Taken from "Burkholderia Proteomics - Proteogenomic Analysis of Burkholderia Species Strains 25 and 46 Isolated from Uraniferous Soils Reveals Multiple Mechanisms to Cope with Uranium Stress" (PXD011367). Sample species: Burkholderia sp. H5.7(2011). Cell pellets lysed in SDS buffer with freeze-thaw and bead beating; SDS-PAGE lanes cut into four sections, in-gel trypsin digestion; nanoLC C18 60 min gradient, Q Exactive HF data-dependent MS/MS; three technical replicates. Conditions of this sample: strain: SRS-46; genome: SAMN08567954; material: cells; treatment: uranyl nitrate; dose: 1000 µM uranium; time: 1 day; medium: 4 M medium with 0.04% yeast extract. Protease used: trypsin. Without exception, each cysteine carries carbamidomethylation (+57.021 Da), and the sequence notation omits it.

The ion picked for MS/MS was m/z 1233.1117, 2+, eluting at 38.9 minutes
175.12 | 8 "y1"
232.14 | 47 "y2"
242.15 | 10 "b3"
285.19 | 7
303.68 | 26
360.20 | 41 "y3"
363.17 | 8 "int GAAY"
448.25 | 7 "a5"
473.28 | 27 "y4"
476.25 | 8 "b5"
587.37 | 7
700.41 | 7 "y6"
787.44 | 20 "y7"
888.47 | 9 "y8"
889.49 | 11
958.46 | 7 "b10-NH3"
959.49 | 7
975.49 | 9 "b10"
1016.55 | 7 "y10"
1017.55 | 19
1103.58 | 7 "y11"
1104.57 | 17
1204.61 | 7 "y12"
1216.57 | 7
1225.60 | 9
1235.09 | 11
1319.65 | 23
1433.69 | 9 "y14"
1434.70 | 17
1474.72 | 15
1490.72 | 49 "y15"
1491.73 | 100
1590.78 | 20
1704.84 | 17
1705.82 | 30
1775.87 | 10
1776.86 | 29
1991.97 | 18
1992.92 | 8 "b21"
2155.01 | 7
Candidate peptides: {"LGAAYSQANVGS[Formyl]NTSGATSNLLQGR": "moderate, 80%", "LGAAYSQANVGSNT[Formyl]SGATSNLLQGR": "very low, 5%"}
Protein: Porin (WK57_31120, A0AA40UUW4)
Position in protein: 205-229